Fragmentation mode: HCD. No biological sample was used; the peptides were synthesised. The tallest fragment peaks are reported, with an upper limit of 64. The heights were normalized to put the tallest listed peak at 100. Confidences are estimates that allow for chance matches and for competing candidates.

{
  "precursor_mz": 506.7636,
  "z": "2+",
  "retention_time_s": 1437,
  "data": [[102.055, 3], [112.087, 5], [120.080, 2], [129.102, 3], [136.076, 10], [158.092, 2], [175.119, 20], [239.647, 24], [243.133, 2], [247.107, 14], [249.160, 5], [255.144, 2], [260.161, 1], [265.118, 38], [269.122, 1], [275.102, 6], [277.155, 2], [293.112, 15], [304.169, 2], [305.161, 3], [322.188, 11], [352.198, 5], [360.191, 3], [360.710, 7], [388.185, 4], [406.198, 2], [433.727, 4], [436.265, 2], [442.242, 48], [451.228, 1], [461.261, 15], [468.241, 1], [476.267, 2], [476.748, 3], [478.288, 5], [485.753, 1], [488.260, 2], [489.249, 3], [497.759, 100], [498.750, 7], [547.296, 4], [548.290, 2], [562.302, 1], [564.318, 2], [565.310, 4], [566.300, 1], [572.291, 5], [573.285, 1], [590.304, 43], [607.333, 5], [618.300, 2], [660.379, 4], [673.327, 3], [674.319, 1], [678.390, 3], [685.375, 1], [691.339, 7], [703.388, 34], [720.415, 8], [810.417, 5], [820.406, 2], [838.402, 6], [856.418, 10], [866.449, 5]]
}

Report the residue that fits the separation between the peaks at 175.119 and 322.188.
A gap of 147.069 fits phenylalanine (F), residue mass 147.068.

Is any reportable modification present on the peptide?
No.

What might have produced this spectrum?
- EYIERFR (confidence 99%)

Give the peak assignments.
497.76,precursor-H2O^2
442.24,y6^2
590.30,y4-NH3
265.12,a2
703.39,y5-NH3
175.12,y1
461.26,y3-NH3
293.11,b2
322.19,y2
136.08,imm(Y)
720.42,y5
691.34,b5
360.71,y5^2
838.40,b6
275.10,b2-H2O
478.29,y3
352.20,y5-NH3^2
249.16,int(YI-CO)
112.09,imm(R-NH3)
607.33,y4
810.42,a6
866.45,y6-NH3
388.19,b3-H2O
433.73,y6-NH3^2
673.33,b5-H2O
102.06,a1
305.16,y2-NH3
158.09,y1-NH3
243.13,int(IE)
406.20,b3
304.17,y4^2
120.08,imm(F)
820.41,b6-H2O
277.16,int(YI)
562.30,int(YIER)
674.32,b5-NH3

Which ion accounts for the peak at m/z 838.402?
For m/z 838.402, the assignment is b6: the first 6 residues (EYIERF), charge 1+.

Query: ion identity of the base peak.
m/z 497.759 = precursor-H2O^2; the whole peptide after loss of water.

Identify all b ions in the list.
b2, b3, b5 and b6.